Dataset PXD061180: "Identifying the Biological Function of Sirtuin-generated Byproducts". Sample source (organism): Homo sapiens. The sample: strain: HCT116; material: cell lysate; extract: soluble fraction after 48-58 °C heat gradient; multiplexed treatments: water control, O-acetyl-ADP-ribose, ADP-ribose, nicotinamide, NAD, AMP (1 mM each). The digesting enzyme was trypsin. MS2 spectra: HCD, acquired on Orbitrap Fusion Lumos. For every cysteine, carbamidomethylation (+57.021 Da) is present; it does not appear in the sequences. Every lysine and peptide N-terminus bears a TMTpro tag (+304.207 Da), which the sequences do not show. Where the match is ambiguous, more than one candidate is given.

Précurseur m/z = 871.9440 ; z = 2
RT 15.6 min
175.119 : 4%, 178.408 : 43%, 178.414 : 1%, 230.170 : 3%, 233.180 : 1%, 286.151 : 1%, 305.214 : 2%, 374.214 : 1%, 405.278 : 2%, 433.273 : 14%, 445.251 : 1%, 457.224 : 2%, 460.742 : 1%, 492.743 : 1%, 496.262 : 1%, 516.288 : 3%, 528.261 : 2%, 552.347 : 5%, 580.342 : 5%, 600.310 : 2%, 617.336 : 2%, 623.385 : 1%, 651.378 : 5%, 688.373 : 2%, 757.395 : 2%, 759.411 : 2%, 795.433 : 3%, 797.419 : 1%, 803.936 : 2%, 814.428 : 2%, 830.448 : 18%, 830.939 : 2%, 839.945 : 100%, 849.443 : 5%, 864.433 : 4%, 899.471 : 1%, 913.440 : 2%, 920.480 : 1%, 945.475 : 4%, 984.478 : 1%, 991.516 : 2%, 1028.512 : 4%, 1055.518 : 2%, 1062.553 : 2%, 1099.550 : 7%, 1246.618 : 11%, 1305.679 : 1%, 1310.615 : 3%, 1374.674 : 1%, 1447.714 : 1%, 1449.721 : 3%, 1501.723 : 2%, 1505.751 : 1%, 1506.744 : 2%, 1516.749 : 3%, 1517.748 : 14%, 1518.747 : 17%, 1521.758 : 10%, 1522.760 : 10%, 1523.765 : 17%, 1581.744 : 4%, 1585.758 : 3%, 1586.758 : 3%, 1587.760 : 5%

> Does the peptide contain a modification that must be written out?
Yes, it bears oxidation on M4.

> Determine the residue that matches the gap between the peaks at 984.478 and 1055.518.
Difference 71.040, in line with alanine (A) (residue mass 71.037).

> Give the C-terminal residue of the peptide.
R, arginine.

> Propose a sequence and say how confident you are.
1) QFAM[+15.9949]DAAATAAAQR [confident]

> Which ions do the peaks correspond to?
y1 at 175.119, y2-NH3 at 286.151, cleaved tag at 305.214, y3 at 374.214, a1 at 405.278, b1 at 433.273, y4 at 445.251, y5 at 516.288, a2 at 552.347, b2 at 580.342, y6-NH3 at 600.310, y6 at 617.336, a3 at 623.385, b3 at 651.378, y7 at 688.373, y8 at 759.411, y9 at 830.448, parent-CH4SO^2 at 839.945, b5-CH4SO at 849.443, b5 at 913.440, b6-CH4SO at 920.480, y10 at 945.475, b6 at 984.478, b7-CH4SO at 991.516, y11-CH4SO at 1028.512, b7 at 1055.518, b8-CH4SO at 1062.553, y12-CH4SO at 1099.550, y13-CH4SO at 1246.618, b11-CH4SO at 1305.679, y13 at 1310.615